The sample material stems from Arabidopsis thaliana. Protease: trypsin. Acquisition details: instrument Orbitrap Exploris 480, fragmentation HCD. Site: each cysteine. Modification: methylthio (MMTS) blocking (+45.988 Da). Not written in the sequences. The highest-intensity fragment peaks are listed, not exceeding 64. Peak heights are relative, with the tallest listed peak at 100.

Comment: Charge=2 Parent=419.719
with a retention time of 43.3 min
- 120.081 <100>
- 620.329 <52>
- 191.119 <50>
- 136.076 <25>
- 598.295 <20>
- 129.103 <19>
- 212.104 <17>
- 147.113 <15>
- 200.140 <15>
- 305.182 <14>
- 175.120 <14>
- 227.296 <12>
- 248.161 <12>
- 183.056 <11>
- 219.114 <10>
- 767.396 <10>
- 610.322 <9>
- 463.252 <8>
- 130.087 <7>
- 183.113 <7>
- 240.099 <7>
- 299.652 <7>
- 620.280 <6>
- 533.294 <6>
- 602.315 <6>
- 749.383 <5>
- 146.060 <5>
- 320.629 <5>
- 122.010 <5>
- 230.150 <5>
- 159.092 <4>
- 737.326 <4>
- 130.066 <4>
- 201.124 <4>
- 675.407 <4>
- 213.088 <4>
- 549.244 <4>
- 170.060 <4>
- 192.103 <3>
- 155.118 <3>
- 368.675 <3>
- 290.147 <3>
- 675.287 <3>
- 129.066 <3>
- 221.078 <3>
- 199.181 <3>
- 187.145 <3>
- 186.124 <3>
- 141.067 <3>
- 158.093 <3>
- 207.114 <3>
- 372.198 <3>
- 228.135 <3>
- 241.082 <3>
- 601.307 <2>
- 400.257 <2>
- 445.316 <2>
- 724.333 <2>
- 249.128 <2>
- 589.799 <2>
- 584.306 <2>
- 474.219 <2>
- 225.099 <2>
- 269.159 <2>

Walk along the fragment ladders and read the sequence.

Precursor m/z 419.719, charge 2+, neutral mass 837.423 Da.

Reading the y ions from the C-terminus, with water plus a proton (19.018) as the start:
y1 147.113: +128.095 = K
y2 248.161: +101.048 = T
y3 305.182: +57.021 = G
y5 533.294: +228.112 = tentatively D + L/I, or E + V, or M + P, order unknown
y6 620.329: +87.035 = S
y7 767.396: +147.067 = F
Interval from the last y ion to the full peptide (MH+): 71.03 = A

Combined: AFS(228.112 Da)GTK. These steps give only the mass of each gap.

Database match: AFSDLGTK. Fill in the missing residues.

DL accounts for the 228.112 gap (calc. 228.111).
Whole peptide: calculated 837.423 Da, measured 837.423.

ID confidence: 99%
Fragment annotation: imm(F) = 120.08, y1-H2O = 129.10, y1-NH3 = 130.09, y1 = 147.11, a2 = 191.12, y4-NH3^2 = 201.12, b2 = 219.11, y2-H2O = 230.15, y2 = 248.16, y3 = 305.18, y4-H2O = 400.26, y5 = 533.29, y6-H2O = 602.32, y6 = 620.33, y7-H2O = 749.38, y7 = 767.40